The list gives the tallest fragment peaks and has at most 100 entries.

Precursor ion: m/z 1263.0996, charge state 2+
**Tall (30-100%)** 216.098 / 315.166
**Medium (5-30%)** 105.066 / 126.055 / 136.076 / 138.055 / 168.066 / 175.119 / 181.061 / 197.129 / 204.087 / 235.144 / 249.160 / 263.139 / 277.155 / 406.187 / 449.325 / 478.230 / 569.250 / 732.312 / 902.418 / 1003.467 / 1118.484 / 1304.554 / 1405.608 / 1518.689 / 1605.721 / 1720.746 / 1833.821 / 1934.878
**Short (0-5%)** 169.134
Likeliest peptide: SQVYLTLN(deam)SLTGEDTAVYYC(cam)AR
Conf.: confident, 99%
Alternatives: none in contention
Modifications: deamidation on N8 and carbamidomethylation on C20; Chemical formula: C110H169N27O39S; Precursor error: +2.2 ppm; Share of listed intensity explained: 83%; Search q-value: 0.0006; Taxon: Equus caballus; Neutral mass: 2524.185 Da
Peaks accounted for: 136.076 Y immonium, 175.119 y1, 216.098 b2, 235.144 internal VY-CO, 249.160 internal YL-CO, 263.139 internal VY, 277.155 internal YL, 315.166 b3, 406.187 y3, 478.230 b4, 569.250 y4, 732.312 y5, 902.418 y7, 1003.467 y8, 1118.484 y9, 1304.554 y11, 1405.608 y12, 1518.689 y13, 1605.721 y14, 1720.746 y15, 1833.821 y16, 1934.878 y17

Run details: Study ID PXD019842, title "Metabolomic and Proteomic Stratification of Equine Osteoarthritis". The sample was obtained from Equus caballus. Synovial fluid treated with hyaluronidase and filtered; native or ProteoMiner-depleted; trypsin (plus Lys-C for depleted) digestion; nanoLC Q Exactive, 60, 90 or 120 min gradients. Recorded for this sample: material: synovial fluid; extract: native (no depletion). Digestion was done with trypsin. The instrument used was Q Exactive.